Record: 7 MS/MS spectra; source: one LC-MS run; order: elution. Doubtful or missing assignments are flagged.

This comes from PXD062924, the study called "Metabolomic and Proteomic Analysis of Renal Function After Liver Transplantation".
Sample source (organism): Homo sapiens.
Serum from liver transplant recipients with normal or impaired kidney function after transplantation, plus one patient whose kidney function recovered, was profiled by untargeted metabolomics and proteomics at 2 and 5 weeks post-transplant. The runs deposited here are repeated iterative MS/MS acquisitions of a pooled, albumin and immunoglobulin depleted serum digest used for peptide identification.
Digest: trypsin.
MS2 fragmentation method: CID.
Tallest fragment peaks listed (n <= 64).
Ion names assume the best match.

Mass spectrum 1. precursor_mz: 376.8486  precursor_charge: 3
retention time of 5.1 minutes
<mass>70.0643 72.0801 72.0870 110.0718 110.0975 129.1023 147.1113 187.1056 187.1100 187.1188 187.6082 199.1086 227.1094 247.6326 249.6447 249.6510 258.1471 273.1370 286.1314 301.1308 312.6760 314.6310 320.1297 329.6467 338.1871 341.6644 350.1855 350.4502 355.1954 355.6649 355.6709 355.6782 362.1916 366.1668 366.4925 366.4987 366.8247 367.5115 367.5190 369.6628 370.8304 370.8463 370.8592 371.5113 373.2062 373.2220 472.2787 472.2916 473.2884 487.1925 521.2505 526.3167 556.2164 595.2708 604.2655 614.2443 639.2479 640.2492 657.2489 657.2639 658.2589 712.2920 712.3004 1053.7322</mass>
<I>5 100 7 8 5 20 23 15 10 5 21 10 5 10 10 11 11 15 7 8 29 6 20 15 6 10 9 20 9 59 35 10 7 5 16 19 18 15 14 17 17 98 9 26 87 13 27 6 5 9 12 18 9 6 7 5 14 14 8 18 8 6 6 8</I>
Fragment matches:
147.1113 → y1 +K
373.2062 → y3 +PE
187.1056 → y3^2
472.2787 → y4 +V
350.1855 → y7^2 +GST(-h2o)
301.1308 → b2 +HY
487.1925 → b4 +EG
657.2639 → b6 +ST(-h2o)
129.1023 → y1-H2O
258.1471 → y2-H2O
355.1954 → y3-H2O
312.6760 → y6-H2O^2
556.2164 → b5-H2O
639.2479 → b6-H2O
320.1297 → b6-H2O^2
369.6628 → b7-H2O^2
273.1370 → a2
370.8463 → precursor-H2O^3
70.0643 → imm P
72.0801 → imm V
110.0718 → imm H
Rank 1: HYEGST(-h2o)VPEK
Reliability: 0.45
Alternative assignments: HYEGS(-h2o)TVPEK (prob. 0.40)
The fragments leave the site open.
Precursor neutral mass: 1127.524 Da

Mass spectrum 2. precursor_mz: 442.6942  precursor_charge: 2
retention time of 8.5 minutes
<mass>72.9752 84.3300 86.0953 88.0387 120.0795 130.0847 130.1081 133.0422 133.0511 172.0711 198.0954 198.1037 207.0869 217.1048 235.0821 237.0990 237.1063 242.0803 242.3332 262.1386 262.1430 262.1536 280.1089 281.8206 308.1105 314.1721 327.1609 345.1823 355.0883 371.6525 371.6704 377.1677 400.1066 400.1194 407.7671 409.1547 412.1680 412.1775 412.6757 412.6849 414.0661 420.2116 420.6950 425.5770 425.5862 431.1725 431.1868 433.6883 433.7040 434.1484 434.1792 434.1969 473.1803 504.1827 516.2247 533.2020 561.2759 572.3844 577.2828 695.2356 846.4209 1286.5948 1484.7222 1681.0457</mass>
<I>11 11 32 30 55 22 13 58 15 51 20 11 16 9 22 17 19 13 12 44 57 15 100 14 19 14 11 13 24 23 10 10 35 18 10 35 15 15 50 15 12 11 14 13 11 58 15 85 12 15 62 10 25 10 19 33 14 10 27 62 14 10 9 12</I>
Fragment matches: none
Rank 1: unidentified
Precursor neutral mass: 883.374 Da

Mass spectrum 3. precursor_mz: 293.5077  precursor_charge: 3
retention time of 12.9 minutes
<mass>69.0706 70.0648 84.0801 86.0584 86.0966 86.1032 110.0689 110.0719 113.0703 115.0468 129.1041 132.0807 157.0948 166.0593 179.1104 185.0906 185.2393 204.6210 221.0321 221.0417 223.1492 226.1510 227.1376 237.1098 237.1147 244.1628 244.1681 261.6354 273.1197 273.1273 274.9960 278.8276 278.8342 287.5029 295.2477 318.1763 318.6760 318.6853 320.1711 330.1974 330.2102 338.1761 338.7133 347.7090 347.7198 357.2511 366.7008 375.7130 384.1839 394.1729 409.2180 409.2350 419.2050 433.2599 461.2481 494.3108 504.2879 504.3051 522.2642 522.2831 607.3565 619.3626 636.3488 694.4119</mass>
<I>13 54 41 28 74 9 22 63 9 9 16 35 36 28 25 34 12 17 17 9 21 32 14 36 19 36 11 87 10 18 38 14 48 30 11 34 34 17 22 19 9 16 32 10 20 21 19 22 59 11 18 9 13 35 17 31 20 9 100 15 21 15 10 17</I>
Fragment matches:
244.1681 → y2 +PK
357.2511 → y3 +L
494.3108 → y4 +H
694.4119 → y6 +SL
347.7198 → y6^2
185.0906 → b2 +(+26)-SA
522.2642 → b5 +SLH
261.6354 → b5^2
318.1763 → b6^2 +L
366.7008 → b7^2 +P
227.1376 → y2-NH3
338.7133 → y6-H2O^2
86.0584 → a1
157.0948 → a2
287.5029 → precursor-H2O^3
409.2180 → int ASLH
70.0648 → imm P
84.0801 → imm K-NH3
86.0966 → imm L/I
110.0719 → imm H
Rank 1: (+26)-SASLHLPK
Reliability: 0.70
Alternative assignments: none found
Precursor neutral mass: 877.501 Da

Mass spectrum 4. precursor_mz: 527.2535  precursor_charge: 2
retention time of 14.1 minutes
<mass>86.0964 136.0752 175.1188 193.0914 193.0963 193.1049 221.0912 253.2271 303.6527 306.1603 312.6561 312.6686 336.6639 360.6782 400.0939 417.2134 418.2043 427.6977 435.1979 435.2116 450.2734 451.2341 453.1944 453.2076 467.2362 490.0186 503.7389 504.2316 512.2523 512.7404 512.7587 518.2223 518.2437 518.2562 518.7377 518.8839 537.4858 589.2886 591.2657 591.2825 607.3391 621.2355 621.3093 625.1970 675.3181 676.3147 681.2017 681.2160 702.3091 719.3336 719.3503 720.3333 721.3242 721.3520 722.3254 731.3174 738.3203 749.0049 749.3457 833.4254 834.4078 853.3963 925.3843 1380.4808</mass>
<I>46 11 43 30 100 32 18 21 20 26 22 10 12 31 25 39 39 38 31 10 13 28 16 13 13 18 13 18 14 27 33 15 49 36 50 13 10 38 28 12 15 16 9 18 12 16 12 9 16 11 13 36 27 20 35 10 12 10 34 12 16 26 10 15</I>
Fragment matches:
175.1188 → y1 +R
306.1603 → y2 +M
435.1979 → y3 +E
853.3963 → y7
738.3203 → y6-H2O
450.2734 → b5-H2O
518.2437 → precursor-H2O^2
518.7377 → precursor-NH3^2
86.0964 → imm L/I
Rank 1: LSPLGEEMR with a sodium ion in place of a proton (+21.982 Da) (unlocalised)
Reliability: 0.45
Alternative assignments: none found
Precursor neutral mass: 1052.492 Da

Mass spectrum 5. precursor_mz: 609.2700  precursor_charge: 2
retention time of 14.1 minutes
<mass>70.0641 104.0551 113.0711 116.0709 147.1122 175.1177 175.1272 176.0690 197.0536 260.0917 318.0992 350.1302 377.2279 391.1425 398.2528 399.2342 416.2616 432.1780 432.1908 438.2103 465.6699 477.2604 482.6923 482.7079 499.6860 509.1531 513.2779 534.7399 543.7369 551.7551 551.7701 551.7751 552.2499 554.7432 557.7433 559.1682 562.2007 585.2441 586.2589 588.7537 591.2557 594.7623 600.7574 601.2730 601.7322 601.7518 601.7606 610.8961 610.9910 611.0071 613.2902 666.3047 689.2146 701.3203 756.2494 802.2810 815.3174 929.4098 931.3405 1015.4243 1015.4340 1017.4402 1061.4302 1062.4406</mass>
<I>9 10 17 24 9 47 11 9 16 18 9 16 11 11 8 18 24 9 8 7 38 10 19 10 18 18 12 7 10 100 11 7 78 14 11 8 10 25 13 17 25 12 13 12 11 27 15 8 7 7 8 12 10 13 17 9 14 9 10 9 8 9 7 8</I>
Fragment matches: none
Rank 1: unidentified
Precursor neutral mass: 1216.525 Da

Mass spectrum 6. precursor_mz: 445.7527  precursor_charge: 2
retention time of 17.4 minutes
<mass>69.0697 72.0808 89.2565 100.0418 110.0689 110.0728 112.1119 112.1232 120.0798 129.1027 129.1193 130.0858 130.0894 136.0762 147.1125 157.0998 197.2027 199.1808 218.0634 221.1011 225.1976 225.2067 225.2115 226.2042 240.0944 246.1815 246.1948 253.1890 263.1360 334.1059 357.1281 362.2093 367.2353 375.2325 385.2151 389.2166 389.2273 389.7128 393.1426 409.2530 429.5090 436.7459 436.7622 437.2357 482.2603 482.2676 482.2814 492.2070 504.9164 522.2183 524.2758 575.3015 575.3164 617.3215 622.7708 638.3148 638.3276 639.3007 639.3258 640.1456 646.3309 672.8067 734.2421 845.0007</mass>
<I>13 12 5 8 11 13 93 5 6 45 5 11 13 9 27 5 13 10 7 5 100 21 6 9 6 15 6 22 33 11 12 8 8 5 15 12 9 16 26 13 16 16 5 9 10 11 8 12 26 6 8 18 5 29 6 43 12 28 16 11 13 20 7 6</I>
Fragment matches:
147.1125 → y1 +K
246.1815 → y2 +V
524.2758 → y4 +DY
638.3148 → y5 +N
253.1890 → b2 +(+26)-LI
367.2353 → b3 +N
482.2603 → b4 +D
129.1027 → y1-H2O
130.0858 → y1-NH3
112.1119 → a1
225.1976 → a2
436.7459 → precursor-H2O^2
437.2357 → precursor-NH3^2
393.1426 → int NDY
492.2070 → int NDYV
72.0808 → imm V
136.0762 → imm Y
Rank 1: (+26)-LINDYVK
Reliability: 0.85
Alternative assignments: none found
Backbone bonds with an ion: 5 of 6 | Precursor neutral mass: 889.491 Da

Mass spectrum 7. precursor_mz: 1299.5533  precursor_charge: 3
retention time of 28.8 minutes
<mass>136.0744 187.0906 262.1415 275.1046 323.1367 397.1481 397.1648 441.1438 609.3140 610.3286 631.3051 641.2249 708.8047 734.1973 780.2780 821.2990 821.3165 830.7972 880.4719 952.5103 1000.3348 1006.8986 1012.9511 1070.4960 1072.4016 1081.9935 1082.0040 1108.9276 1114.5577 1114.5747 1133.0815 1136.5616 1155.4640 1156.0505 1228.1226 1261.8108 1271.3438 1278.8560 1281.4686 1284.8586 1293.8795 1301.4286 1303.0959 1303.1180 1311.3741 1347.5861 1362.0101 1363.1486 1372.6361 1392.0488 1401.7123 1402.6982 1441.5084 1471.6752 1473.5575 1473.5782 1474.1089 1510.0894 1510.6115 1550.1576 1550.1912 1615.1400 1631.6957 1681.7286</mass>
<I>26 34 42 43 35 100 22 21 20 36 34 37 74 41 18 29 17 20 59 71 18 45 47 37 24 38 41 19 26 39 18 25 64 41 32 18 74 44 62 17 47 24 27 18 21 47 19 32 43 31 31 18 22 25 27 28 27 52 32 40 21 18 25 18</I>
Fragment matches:
262.1415 → y2 +DK
609.3140 → y5 +LSF
880.4719 → y8 +TGI
1114.5747 → y10 +YA
1401.7123 → y12 +TW
1012.9511 → y17^2
1392.0488 → b24^2
1473.5782 → b25^2 +Y
275.1046 → b2-NH3
1000.3348 → b8-NH3
1293.8795 → precursor-NH3^3
136.0744 → imm Y
Rank 1: YQEDTC(cam)YGDAGSAFAVHDLEEDTWYATGILSFDK + a sodium ion in place of a proton (+21.982 Da) (site open)
Reliability: 0.40
Alternative assignments: none found
Precursor neutral mass: 3895.638 Da